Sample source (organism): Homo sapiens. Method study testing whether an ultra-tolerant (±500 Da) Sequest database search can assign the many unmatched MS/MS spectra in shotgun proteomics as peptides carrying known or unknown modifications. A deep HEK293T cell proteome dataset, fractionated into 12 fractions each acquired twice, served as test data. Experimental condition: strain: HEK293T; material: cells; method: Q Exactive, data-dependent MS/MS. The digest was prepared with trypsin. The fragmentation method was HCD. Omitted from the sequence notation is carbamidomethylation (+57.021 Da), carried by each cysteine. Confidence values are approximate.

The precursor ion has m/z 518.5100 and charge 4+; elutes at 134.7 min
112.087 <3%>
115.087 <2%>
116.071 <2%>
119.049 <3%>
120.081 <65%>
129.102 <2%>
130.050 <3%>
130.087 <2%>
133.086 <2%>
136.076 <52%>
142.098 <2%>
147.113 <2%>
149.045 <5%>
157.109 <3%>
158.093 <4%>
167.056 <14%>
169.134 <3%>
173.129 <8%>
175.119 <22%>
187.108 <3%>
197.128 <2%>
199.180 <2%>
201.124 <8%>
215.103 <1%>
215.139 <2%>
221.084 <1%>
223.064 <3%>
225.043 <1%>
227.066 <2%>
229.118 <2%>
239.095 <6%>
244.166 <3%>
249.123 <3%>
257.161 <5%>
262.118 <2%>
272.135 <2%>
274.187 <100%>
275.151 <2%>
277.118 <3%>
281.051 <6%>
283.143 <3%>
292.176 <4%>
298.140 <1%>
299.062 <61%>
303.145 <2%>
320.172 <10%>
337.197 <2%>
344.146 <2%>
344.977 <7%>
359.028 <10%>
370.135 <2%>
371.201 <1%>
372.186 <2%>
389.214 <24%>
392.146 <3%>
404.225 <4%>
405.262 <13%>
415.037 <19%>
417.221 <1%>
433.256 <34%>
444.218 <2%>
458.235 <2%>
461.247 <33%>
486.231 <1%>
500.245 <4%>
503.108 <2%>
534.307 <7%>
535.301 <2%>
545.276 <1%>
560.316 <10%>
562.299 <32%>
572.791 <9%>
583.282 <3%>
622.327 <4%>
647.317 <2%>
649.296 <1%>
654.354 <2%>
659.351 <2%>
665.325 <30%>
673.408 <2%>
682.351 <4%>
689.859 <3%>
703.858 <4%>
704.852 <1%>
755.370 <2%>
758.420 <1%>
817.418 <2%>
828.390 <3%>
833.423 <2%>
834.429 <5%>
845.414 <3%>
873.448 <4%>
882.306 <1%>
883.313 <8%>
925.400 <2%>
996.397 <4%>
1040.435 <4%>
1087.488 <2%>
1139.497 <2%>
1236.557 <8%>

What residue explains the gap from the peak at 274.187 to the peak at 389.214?
Observed 115.027, residue mass 115.027, matched to aspartate (D).

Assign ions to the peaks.
- y2, 274.187
- immonium F, 120.081
- immonium Y, 136.076
- b3, 433.256
- b4, 562.299
- y5, 665.325
- y3, 389.214
- y1, 175.119
- a3, 405.262
- b2, 320.172
- b9++, 572.791
- a4, 534.307
- y2-NH3, 257.161
- y1-NH3, 158.093
- b7, 873.448
- b11++, 703.858
- y4-H2O, 500.245
- b10++, 622.327
- int PVDRDV, 682.351
- a2, 292.176
- int FE-CO, 249.123
- int PVDRD, 583.282
- int PV-CO, 169.134
- int VD-CO, 187.108
- y1-H2O, 157.109
- int FE, 277.118
- y6, 828.390
- immonium R-NH3, 112.087
- int FED, 392.146
- y12++, 755.370
- b5, 659.351
- y5-H2O, 647.317
- y3-NH3, 372.186
- int EDV, 344.146
- int PV, 197.128
- b2-NH3, 303.145
- int DR, 272.135
- y3-H2O, 371.201
- b4-NH3, 545.276
- int VDRD, 486.231
- b6, 758.420
- int VD, 215.103

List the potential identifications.
RYIEPVDRDVYFEDVR, probability 0.99

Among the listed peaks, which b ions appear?
b2, b3, b4, b5, b6, b7, b9, b10 and b11.

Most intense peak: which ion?
m/z 274.187 corresponds to y2, i.e. the last 2 residues (VR), charge 1+.

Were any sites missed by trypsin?
It contains 2, located after R1 and R8.

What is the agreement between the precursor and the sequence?
The m/z calculates to 518.5115, so the error is -3.0 ppm.